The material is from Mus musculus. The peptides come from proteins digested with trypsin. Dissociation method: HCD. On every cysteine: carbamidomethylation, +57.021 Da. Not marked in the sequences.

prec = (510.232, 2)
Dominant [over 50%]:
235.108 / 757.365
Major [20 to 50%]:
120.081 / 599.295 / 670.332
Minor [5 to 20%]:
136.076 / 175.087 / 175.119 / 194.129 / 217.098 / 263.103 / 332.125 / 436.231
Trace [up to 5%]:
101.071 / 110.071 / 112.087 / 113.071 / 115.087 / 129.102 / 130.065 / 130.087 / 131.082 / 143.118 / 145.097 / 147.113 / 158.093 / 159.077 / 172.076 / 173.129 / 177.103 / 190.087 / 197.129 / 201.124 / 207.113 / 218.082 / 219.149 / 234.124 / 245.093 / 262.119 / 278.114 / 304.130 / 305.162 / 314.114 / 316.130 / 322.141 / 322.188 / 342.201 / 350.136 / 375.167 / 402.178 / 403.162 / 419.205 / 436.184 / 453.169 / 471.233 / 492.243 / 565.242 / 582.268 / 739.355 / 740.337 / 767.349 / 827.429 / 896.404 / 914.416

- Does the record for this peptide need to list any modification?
  No modifications to list.

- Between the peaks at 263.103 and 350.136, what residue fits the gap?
  gap=87.033; residue=serine (S); residue mass=87.032

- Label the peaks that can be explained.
  175.119 [y1 +R], 322.188 [y2 +F], 436.231 [y3 +N], 599.295 [y4 +Y], 670.332 [y5 +A], 757.365 [y6 +S], 263.103 [b2 +DF], 350.136 [b3 +S], 158.093 [y1-NH3], 305.162 [y2-NH3], 419.205 [y3-NH3], 582.268 [y4-NH3], 739.355 [y6-H2O], 740.337 [y6-NH3], 245.093 [b2-H2O], 332.125 [b3-H2O], 403.162 [b4-H2O], 235.108 [a2], 322.141 [a3], 131.082 [int(SA-CO)], 159.077 [int(SA)], 234.124 [int(NF-CO)], 262.119 [int(NF)], 278.114 [int(YN)], 436.184 [int(SAYN)], 112.087 [imm(R-NH3)], 120.081 [imm(F)], 136.076 [imm(Y)]

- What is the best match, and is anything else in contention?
  1) DFSAYNFR [99%]

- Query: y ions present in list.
  y1, y2, y3, y4, y5 and y6.

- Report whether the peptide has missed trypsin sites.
  No missed sites.

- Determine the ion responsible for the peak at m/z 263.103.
  The identity of the m/z 263.103 peak is b2: the first 2 residues (DF), charge 1+.